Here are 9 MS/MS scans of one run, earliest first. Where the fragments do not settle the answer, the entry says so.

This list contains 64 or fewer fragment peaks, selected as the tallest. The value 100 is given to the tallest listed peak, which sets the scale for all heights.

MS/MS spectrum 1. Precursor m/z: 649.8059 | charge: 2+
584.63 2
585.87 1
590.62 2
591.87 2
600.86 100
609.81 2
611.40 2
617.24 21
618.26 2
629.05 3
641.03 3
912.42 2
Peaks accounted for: 912.42 b10-H3PO4, 600.86 precursor-H3PO4^2, 641.03 precursor-H2O^2
Ranking:
- (+229.16)-TLGGGGGGGS(+79.97)GGR (0.45)
- (+229.16)-T(+79.97)LGGGGGGGSGGR (0.10)

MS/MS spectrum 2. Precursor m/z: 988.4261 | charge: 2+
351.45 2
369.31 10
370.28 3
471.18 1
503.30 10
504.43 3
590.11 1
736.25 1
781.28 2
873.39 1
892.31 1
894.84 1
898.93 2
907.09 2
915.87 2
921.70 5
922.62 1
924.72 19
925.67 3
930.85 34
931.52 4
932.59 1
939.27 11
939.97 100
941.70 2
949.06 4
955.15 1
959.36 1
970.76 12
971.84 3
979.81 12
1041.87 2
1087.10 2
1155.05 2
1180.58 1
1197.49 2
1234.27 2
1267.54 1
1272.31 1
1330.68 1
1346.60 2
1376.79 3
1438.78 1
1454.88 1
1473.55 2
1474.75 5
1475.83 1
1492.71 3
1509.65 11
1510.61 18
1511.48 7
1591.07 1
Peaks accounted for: 369.31 y3, 1473.55 y15, 503.30 b3, 873.39 y9-H3PO4, 1509.65 b15-H3PO4, 939.27 precursor-H3PO4^2, 979.81 precursor-H2O^2, 504.43 b3+i
Ranking:
- (+229.16)-ASDSGPSSSSSSSSS(+79.97)PPR (0.15)
- (+229.16)-ASDSGPSSSS(+79.97)SSSSSPPR (0.10)
- (+229.16)-ASDSGPSSSSSS(+79.97)SSSPPR (0.10)
- (+229.16)-ASDSGPSSSSS(+79.97)SSSSPPR (0.05)

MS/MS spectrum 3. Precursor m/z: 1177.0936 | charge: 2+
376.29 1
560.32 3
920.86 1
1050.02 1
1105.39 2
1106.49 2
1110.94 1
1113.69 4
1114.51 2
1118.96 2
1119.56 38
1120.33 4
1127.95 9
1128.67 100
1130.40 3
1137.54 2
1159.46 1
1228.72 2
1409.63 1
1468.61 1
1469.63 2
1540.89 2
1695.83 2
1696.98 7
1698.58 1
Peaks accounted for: 376.29 y1, 1695.83 b16-H3PO4, 1127.95 precursor-H3PO4^2
Ranking:
- (+229.16)-GEATAERPGEAAVASS(+79.97)PSK(+229.16) (0.70)
- (+229.16)-GEATAERPGEAAVAS(+79.97)SPSK(+229.16) (0.20)

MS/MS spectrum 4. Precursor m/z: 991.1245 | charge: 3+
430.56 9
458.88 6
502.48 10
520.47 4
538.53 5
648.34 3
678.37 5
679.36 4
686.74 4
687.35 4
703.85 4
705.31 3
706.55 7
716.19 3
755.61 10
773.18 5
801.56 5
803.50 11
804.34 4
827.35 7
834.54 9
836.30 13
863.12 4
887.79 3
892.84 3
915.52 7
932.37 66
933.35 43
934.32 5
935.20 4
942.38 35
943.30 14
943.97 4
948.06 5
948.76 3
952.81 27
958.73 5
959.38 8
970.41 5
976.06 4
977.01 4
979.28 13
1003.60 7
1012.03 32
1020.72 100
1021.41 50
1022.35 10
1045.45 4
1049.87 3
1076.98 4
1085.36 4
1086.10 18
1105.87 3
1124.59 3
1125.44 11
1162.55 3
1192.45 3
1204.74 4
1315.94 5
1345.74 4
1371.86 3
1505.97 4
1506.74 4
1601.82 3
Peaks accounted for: 648.34 y5, 430.56 y8^2, 458.88 y9^2, 1003.60 y10, 502.48 y10^2, 1020.72 y26^2, 803.50 b5, 932.37 b6, 1162.55 b27^2, 834.54 b6-H3PO4, 1045.45 b9-H3PO4, 979.28 b23-H3PO4^2, 1125.44 b9-H2O or b26-H2O^2, 804.34 b5+i, 933.35 b6+i
Ranking:
- (+229.16)-TSS(+79.97)FAEPGGGGGGGGGGPGGSASGPGGTGGGK(+229.16) (0.40)
- (+229.16)-TS(+79.97)SFAEPGGGGGGGGGGPGGSASGPGGTGGGK(+229.16) (0.40)
- (+229.16)-T(+79.97)SSFAEPGGGGGGGGGGPGGSASGPGGTGGGK(+229.16) (0.05)

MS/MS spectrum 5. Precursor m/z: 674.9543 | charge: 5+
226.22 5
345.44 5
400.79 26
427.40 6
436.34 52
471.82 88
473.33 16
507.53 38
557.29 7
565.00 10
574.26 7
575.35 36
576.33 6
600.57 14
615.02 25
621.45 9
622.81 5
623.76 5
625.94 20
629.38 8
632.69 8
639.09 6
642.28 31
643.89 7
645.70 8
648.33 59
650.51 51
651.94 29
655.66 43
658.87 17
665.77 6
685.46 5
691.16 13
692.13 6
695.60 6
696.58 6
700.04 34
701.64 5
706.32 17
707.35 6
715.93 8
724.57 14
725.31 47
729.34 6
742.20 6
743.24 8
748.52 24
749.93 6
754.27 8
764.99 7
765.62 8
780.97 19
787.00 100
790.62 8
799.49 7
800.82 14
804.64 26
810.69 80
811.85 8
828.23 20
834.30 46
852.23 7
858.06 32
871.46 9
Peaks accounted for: 473.33 y2, 748.52 y13^3, 787.00 y14^3, 810.69 y15^3, 834.30 y16^3, 858.06 y17^3, 575.35 b3, 871.46 b6, 565.00 b9^2, 691.16 b11^2, 557.29 b3-H2O, 706.32 b12-H3PO4^2, 655.66 precursor-H3PO4^5, 576.33 b3+i
Ranking:
- (+229.16)-ESEPQAAADAT(+79.97)EVK(+229.16)ESTEEK(+229.16)PK(+229.16) (0.35)
- (+229.16)-ESEPQAAADATEVK(+229.16)ES(+79.97)TEEK(+229.16)PK(+229.16) (0.35)
- (+229.16)-ESEPQAAADATEVK(+229.16)EST(+79.97)EEK(+229.16)PK(+229.16) (0.20)

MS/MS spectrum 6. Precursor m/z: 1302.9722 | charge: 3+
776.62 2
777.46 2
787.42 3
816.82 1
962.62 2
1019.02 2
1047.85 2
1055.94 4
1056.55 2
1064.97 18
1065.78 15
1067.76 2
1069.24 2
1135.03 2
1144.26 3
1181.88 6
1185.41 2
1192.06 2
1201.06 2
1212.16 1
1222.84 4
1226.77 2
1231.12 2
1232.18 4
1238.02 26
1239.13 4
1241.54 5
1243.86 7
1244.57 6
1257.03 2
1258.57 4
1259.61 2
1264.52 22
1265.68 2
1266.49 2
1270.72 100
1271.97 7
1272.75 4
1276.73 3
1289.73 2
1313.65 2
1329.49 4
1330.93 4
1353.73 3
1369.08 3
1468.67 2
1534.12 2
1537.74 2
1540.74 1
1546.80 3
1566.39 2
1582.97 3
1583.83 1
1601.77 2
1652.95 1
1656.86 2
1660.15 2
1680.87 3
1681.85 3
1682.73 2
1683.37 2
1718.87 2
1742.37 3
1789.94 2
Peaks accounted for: 1064.97 y16^2, 787.42 b3, 1601.77 b24^2, 1264.52 b8-H2O or y20-H3PO4^2, 1270.72 precursor-H3PO4^3
Ranking:
- (+229.16)-K(+229.16)AEGAGT(+79.97)EEEGT(+79.97)PK(+229.16)ESEPQAAADATEVK(+229.16) (0.80)
- (+229.16)-K(+229.16)AEGAGT(+79.97)EEEGTPK(+229.16)ES(+79.97)EPQAAADATEVK(+229.16) (0.05)

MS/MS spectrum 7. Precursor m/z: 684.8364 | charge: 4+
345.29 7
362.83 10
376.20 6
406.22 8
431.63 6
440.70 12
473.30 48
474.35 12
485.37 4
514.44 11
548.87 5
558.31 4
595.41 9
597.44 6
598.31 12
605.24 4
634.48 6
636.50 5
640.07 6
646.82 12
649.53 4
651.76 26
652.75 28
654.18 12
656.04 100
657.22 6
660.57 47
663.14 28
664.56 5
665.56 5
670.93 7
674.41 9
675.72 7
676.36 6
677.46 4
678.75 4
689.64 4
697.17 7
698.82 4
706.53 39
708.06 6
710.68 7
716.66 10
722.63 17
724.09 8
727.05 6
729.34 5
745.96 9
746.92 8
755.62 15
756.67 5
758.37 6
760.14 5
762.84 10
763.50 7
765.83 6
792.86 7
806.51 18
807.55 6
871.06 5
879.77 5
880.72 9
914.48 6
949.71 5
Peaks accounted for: 376.20 y1, 473.30 y2, 663.14 y10^2, 706.53 y11^2, 762.84 y12^2, 345.29 b1, 595.41 b3, 362.83 b4^2, 406.22 b5^2, 755.62 b18^3, 914.48 y15-H3PO4^2, 440.70 b6-H3PO4^2, 514.44 b7-H3PO4^2, 806.51 y13^2 or y5-H2O, 660.57 precursor-H3PO4^4, 474.35 y2+i
Ranking:
- (+229.16)-DLHESS(+79.97)FSLSGSQIDDHVPK(+229.16) (0.65)
- (+229.16)-DLHES(+79.97)SFSLSGSQIDDHVPK(+229.16) (0.20)
- (+229.16)-DLHESSFS(+79.97)LSGSQIDDHVPK(+229.16) (0.10)

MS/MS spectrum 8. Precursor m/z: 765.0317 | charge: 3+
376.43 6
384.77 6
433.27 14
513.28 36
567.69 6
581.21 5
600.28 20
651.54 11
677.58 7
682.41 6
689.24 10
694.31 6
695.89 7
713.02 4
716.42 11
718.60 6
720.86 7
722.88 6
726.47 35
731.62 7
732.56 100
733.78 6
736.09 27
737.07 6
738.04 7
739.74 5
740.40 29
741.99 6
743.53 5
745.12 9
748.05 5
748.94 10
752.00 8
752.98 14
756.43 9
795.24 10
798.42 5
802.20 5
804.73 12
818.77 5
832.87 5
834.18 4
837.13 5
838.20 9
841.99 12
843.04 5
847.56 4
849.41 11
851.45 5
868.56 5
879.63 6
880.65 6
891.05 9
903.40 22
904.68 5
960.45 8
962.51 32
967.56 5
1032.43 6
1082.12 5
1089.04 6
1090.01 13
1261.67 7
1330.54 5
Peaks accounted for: 513.28 y4, 600.28 y5, 384.77 y7^2, 433.27 y8^2, 1032.43 y9, 695.89 y12^2, 745.12 y13^2, 903.40 b8, 960.45 b9, 1261.67 b11, 891.05 b16^2, 1330.54 b12-H3PO4, 798.42 b15-H3PO4^2, 841.99 b16-H3PO4^2, 732.56 precursor-H3PO4^3
Ranking:
- (+229.16)-NSAGGTSVGWDS(+79.97)PPASPLQR (0.95)

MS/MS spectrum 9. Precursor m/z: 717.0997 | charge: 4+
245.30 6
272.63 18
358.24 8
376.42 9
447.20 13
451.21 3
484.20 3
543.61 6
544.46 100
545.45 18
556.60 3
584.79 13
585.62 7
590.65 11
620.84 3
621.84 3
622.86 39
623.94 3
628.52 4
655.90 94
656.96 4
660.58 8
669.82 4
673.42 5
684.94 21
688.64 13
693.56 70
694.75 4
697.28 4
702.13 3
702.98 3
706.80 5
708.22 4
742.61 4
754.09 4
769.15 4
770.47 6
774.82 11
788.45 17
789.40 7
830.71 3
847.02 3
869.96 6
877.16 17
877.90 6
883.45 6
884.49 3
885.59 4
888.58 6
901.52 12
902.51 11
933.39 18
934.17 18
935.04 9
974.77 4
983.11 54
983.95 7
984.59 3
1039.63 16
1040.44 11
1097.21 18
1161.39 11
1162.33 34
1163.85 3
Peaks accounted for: 376.42 y1, 447.20 y2, 544.46 y3, 272.63 y3^2, 673.42 y4, 788.45 y5, 901.52 y6, 669.82 b10^2, 877.16 b12^2, 933.39 b13^2, 983.11 b14^2, 1039.63 b15^2, 1097.21 b16^2, 358.24 y1-H2O, 770.47 y5-H2O, 883.45 y6-H2O, 1162.33 y17-H2O^2, 620.84 b10-H3PO4^2, 934.17 b14-H3PO4^2, 1161.39 b18-H3PO4^2 or b17^2, 545.45 y3+i, 789.40 y5+i
Ranking:
- (+229.16)-GS(+79.97)AEGS(+79.97)SDEEGK(+229.16)LVIDEPAK(+229.16) (0.35)
- (+229.16)-GS(+79.97)AEGSS(+79.97)DEEGK(+229.16)LVIDEPAK(+229.16) (0.30)
- (+229.16)-GSAEGS(+79.97)S(+79.97)DEEGK(+229.16)LVIDEPAK(+229.16) (0.30)

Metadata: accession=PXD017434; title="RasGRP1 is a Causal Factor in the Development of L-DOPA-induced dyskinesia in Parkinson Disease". The sample was taken from Mus musculus. Experimental condition: material: striatum; treatment: L-DOPA; extract: phosphopeptide enrichment (Fe-NTA). The protease used was trypsin. Tandem mass spectra were obtained on Orbitrap Fusion by means of CID fragmentation. Fragments were measured at unit resolution, so match them within 0.5 m/z.